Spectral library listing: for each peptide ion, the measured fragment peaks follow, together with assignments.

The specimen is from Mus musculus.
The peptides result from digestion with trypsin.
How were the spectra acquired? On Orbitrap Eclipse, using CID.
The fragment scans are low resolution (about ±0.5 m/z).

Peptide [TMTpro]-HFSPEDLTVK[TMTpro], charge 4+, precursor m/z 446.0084
204.13 2
226.25 1
232.22 1
275.73 24 "y2^2+"
276.36 3
281.17 2
305.17 1
326.39 6 "y3^2+"
338.69 2 "b3^2+"
377.70 2
388.38 2
396.22 3
402.06 4
405.43 29
411.41 30
414.34 1
429.17 16
430.46 1
432.40 2
434.48 2
435.32 2
437.16 7
438.29 16
451.44 30 "y1"
452.49 4 "y1 M+1"
509.50 7 "b6^2+"
544.55 5
550.49 15 "y2"
551.80 3
566.04 27 "b7^2+"
587.86 2
594.37 1
595.09 1
606.63 1
607.57 100 "b8-18^2+"
609.66 1
616.56 65 "b8^2+"
ID confidence: fairly confident

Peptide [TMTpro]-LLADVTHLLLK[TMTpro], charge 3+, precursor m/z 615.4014
301.54 5
305.54 11
359.44 6
383.07 9
408.75 8 "b5^2+"
446.27 6
451.19 50 "y1"
451.84 27
452.86 6
453.47 7
455.29 6
466.86 5
501.34 9
502.24 7
505.58 6
506.24 7
513.69 10
515.14 9 "y6^2+"
518.75 31
527.94 56 "b7^2+"
528.85 6
531.41 10 "b2"
532.72 18
540.62 7
550.31 8
556.57 12
557.71 10
558.90 9
563.62 6
564.48 64 "y2 or y7^2+"
565.56 6
570.45 10
580.65 7
583.89 11
584.56 100 "b8^2+"
587.36 6
593.60 9
594.08 9
595.46 7
597.36 18
601.25 14
606.36 28
606.76 5
640.98 68 "b9^2+"
676.53 14
677.52 53 "y3"
678.35 7 "y3 M+1"
682.22 7
697.55 72 "b10^2+"
698.28 6
717.24 11
761.48 9
770.45 7
789.47 6
790.56 19 "y4"
804.11 6
836.40 7
842.60 12
844.83 34
847.77 5
899.51 7
917.65 33 "b6"
922.61 6
951.76 10
ID confidence: confident

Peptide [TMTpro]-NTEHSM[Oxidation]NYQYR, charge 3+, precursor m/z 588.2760
384.75 3
393.78 7
419.35 2 "b1"
422.85 5
436.64 4
437.38 8 "b5^2+"
466.04 2
471.87 4
472.56 3
489.23 4 "y7^2+"
510.35 2
525.87 4
535.81 2
539.06 2
539.81 3
548.81 5
549.74 2
552.05 5
552.79 23
553.51 9
555.53 4
556.19 2
557.61 9 "y8^2+"
560.04 2
561.16 38
563.57 3
567.09 100
570.92 3
572.29 3
573.35 7
574.67 2
576.35 18
579.20 2
582.39 11 "prec-18^3+"
629.33 2 "y4"
649.36 19 "b3 or b8^2+"
661.46 2
678.26 2
682.10 2
704.24 3
713.32 9 "b9^2+"
713.84 2
720.42 2
732.37 2
733.33 2
743.35 9 "y5"
759.71 4
760.33 8
784.33 2
785.82 2
786.45 3 "b4"
792.86 3
795.32 5
801.87 16
803.20 8
803.73 4
804.20 6
804.83 4
820.30 5
826.33 2
890.46 4 "y6"
891.28 3 "y6 M+1"
913.34 5
977.40 12 "y7"
ID confidence: confident